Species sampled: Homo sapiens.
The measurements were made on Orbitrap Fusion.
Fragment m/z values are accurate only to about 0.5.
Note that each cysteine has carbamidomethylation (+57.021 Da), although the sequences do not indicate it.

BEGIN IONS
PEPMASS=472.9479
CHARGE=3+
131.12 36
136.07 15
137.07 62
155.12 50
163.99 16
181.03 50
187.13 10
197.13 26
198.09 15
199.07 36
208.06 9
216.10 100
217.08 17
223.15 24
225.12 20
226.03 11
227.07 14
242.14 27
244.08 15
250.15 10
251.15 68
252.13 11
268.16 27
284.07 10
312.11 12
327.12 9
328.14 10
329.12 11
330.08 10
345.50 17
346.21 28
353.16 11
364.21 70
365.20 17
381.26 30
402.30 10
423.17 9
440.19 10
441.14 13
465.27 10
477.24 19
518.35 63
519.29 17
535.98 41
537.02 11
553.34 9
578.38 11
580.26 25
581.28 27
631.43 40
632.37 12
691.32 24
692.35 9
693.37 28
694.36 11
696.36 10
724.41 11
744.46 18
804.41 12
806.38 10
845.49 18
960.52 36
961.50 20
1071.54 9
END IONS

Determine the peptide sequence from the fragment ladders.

In neutral form, the 3+ precursor at m/z 472.9479 has a mass of 1415.822 Da.

Reading the y ions from the C-terminus, with water plus a proton (19.018) as the start:
y(n) 155.12: +136.10 = a stretch of undetermined residues
y(n) 268.16: +113.04 = L/I
y(n) 381.26: +113.10 = L/I
y(n) 518.35: +137.09 = H
y(n) 631.43: +113.08 = L/I
y(n) 744.46: +113.03 = L/I
y(n) 845.49: +101.03 = T
y(n) 960.52: +115.03 = D
What is left from the last y ion to MH+: 456.31 = a stretch of undetermined residues

b series | from N-terminus | start H+ (1.007):
b2 216.10: +215.09 = maybe K/Q + S, or N + T; order not shown
b3 329.12: +113.02 = L/I

Across the two ladders, b 329.12 to the complement of y 960.52: 128.20 = K/Q

Partial sequence: {215.09}L(K/Q)DTLLHLL{136.10}. Mass does not tell L from I, so L stands for either.

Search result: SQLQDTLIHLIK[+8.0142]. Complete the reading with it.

Gap 215.09 -> SQ (215.091)
Gap 136.10 -> K[+8.0142] (136.109)
Total: 1415.823 Da calculated, 1415.822 Da from the precursor.

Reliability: almost certain
Peak labels:
155.12 y(1)
268.16 y(2)
381.26 y(3)
518.35 y(4)
631.43 y(5)
744.46 y(6)
845.49 y(7)
960.52 y(8)
216.10 b(2)
329.12 b(3)
137.07 y(1)-H2O
250.15 y(2)-H2O
251.15 y(2)-NH3
535.98 y(9)-H2O²⁺
199.07 b(2)-NH3
312.11 b(3)-NH3
440.19 b(4)-NH3
328.14 b(6)-H2O²⁺
519.29 y(4) 13C
632.37 y(5) 13C
961.50 y(8) 13C